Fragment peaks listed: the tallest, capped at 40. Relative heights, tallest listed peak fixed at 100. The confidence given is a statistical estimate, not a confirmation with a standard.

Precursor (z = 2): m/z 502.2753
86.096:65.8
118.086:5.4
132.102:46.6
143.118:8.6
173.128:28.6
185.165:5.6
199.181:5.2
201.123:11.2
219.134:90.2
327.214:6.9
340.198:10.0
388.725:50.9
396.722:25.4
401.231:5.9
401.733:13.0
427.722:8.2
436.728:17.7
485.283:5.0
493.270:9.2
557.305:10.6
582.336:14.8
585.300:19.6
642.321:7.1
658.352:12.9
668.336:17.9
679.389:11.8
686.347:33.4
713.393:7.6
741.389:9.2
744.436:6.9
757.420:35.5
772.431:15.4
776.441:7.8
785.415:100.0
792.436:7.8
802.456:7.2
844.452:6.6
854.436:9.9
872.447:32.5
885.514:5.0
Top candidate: GIREETVSL (confidence 99%)
Modifications: none
Formula: C42H74N12O16
Matched intensity: 68%
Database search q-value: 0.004
Taxon: Homo sapiens
Observed mass: 1002.536 Da
Explained peaks:
m/z 132.102: y1
m/z 219.134: y2
m/z 327.214: b3
m/z 585.300: b5
m/z 686.347: b6
m/z 785.415: b7
m/z 872.447: b8
m/z 436.728: b8^2
m/z 201.123: y2-H2O
m/z 668.336: b6-H2O
m/z 854.436: b8-H2O
m/z 427.722: b8-H2O^2
m/z 143.118: a2
m/z 557.305: a5
m/z 658.352: a6
m/z 757.420: a7
m/z 844.452: a8
m/z 493.270: parent-H2O^2
m/z 86.096: imm. L/I

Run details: The sample was taken from Homo sapiens. Experimental condition: run type: fraction series; strain: SK-N-MC expressing HLA-A*02:01; material: cells; health: Ewing sarcoma; treatment: interferon gamma; dose: 100 IU/mL; time: 24 h; extract: HLA class I peptides (bb7.2 immunoprecipitation); fraction: 7. Protease: none. The peptide ions were fragmented by HCD; the mass spectrometer was Orbitrap Fusion.